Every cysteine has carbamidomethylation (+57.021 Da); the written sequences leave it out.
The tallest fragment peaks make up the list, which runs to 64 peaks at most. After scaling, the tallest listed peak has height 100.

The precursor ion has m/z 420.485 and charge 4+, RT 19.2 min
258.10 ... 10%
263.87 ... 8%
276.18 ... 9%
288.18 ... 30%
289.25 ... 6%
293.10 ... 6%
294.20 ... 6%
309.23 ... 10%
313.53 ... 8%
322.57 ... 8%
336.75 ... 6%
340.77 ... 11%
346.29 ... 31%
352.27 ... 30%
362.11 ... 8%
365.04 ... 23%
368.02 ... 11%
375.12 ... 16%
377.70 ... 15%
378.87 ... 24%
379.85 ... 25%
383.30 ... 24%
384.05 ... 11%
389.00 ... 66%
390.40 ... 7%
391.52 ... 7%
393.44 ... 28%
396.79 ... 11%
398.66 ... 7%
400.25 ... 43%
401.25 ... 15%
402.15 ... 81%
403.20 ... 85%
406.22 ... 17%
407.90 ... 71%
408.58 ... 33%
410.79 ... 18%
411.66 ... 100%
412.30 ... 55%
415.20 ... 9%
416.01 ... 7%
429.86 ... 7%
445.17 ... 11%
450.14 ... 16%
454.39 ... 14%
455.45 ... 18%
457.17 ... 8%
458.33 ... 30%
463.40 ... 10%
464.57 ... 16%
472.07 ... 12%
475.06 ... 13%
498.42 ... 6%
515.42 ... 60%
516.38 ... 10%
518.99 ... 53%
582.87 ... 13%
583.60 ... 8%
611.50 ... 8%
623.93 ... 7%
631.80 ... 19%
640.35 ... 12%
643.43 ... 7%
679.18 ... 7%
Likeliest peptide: HKKPSQAMQQGGIIR
Match confidence: very high, 99%
Modified residues: none
Explained intensity: 20%
Bond coverage: 4 of 14
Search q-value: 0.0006
Order not shown by the fragments: H1-Q9, G12-I13, I14-R15
Peak assignments:
| m/z | ion |
|---|---|
| 288.18 | y(2) |
| 389.00 | b(10)^3 or b(7)^2 |
| 458.33 | y(4) |
| 515.42 | y(5) |
| 516.38 | y(5)+i |
| 518.99 | b(9)^2 |
| 582.87 | b(10)^2 |
| 611.50 | b(11)^2 |

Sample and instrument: The origin of the sample is Eubacterium limosum. The study asks which enzymes let the human gut acetogen Eubacterium limosum demethylate proline betaine to N-methyl proline. Cells grown on defined medium with proline betaine were profiled by proteomics, and the proteomes were compared with lactate-grown cells to find the proline betaine:tetrahydrofolate methyltransferase system. The sample: strain: ATCC 8486; material: cells; medium: defined medium with 50 mM proline betaine; treatment: growth substrate proline betaine. The proteins were cleaved with trypsin. Instrument used: Orbitrap Fusion. Fragment m/z values are accurate only to about 0.5.